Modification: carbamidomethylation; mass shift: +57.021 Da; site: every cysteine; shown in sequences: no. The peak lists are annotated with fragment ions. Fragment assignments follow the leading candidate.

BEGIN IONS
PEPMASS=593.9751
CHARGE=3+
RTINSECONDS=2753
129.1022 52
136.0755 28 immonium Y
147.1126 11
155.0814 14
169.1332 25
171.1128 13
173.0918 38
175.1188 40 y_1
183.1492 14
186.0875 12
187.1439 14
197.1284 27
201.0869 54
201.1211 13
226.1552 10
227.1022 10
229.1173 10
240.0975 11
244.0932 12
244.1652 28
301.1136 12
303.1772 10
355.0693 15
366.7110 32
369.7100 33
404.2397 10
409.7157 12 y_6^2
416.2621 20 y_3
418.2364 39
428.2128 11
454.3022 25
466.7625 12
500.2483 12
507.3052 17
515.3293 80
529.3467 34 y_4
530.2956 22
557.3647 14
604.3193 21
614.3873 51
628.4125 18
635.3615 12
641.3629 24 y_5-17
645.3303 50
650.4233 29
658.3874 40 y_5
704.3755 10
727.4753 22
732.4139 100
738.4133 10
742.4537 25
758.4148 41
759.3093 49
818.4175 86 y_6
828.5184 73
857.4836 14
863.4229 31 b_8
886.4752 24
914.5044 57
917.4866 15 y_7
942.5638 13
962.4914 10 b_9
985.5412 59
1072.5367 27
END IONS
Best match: YSLKQDGAVCELQIR
Confidence in the match: fairly confident, 90%
Modifications: only the fixed ones
Precursor error: +2.8 ppm
Backbone bonds with an ion: 6 of 14
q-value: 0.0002
Organism: Mus musculus
Measured neutral mass: 1778.903 Da
Likely co-fragmented peptide: GQDIKVPPPLPQFGRK (3+), giving 147.1126 -> y_1 | 186.0875 -> b_2 | 301.1136 -> b_3 | 507.3052 -> y_4 | 635.3615 -> y_5 | 732.4139 -> y_6 | 738.4133 -> b_7

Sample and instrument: The sample comes from Mus musculus. Protease for the digest: trypsin. Mass spectrometer Q Exactive HF, fragmentation HCD.